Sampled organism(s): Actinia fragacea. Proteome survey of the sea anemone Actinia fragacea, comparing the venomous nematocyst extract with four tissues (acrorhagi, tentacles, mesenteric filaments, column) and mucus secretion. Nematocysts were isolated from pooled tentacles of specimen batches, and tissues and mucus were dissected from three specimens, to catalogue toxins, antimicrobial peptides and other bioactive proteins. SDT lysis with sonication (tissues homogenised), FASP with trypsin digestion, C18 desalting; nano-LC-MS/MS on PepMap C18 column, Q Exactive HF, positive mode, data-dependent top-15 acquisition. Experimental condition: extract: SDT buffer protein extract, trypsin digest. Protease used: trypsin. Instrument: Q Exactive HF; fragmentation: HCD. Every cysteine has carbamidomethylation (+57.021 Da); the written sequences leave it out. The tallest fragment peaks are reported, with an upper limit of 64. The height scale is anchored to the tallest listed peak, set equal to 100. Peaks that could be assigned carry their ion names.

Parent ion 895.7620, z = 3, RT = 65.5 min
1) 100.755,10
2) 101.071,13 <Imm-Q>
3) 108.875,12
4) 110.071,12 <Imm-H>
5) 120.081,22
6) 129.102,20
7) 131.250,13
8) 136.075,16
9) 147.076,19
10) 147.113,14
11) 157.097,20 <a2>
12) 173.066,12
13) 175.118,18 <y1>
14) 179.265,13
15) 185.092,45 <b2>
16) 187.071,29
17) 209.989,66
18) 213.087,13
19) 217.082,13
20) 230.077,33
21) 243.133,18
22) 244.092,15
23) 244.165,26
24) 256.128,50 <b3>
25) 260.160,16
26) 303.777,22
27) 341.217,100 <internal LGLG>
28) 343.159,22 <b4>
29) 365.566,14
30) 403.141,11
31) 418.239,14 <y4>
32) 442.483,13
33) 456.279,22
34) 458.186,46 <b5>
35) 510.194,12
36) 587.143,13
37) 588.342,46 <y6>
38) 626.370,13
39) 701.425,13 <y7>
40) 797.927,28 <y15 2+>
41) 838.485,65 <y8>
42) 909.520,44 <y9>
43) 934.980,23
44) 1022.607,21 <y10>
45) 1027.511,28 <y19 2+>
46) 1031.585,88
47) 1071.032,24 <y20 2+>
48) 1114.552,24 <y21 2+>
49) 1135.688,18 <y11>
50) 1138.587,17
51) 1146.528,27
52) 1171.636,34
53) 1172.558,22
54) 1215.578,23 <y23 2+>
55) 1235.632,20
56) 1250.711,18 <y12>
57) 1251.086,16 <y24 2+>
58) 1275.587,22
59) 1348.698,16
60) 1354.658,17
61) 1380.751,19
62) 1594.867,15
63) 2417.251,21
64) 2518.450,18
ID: SPASDSSGECISQEDLLAHLGLGSVR
Assignment confidence: 99%
Modifications: only the fixed ones
Formula: C110H181N33O43S
Precursor error: -2.6 ppm
Explained intensity: 45%
Backbone bonds with an ion: 16 of 25
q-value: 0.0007
Protein match: Transcriptional repressor p66 alpha-like (LOC116303632, A0A6P8IPS8)
Residues: 149-174